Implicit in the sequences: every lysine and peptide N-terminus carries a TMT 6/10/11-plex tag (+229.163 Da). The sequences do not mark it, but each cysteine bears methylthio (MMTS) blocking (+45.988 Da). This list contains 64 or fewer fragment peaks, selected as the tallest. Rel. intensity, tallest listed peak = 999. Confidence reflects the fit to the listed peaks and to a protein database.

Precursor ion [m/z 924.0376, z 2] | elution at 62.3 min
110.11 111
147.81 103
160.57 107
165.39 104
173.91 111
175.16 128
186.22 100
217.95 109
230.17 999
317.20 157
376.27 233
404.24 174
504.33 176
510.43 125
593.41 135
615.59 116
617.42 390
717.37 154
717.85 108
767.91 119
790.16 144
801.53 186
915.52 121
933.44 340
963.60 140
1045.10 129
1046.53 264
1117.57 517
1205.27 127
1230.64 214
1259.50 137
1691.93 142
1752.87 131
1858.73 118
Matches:
- SSQGQSELALLQK, 0.99
Mass error: +2.2 ppm; Explained intensity: 61%; Bonds covered: 9 of 12; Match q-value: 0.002; Protein match: eIF5-mimic protein 1 (BZW2, A0A5F9DAT6); Location: 361-373; Species: Oryctolagus cuniculus; Measured neutral mass: 1846.061 Da; Peptide ends: one end was not made by the enzyme; Order not fixed by the main ion series: Q3-Q5, S6-E7
Interpreted peaks: 230.17: whole tag | 317.20: b1 | 376.27: y1 | 404.24: b2 | 504.33: y2 | 617.42: y3 | 717.37: b5 | 801.53: y5 | 915.52: p-NH3^2 | 933.44: b7 | 1046.53: b8 | 1117.57: b9 | 1230.64: b10

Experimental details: This one is from Oryctolagus cuniculus. The study tests whether microflow LC-MS/MS can replace nanoflow LC-MS/MS for deep TMT-based proteomics, applied to rabbit left ventricular myocardium from severe daunorubicin-induced cardiomyopathy. Three daunorubicin-treated and three saline control rabbits were TMT-labelled, pooled, and analysed after 1D or 2D (high-pH fractionation) separation. Recorded for this sample: strain: New Zealand White; material: left ventricular myocardium; tmt channels: daunorubicin-treated and saline control, 3 animals each. Digestion was done with trypsin. Instrument: Q Exactive; fragmentation: HCD.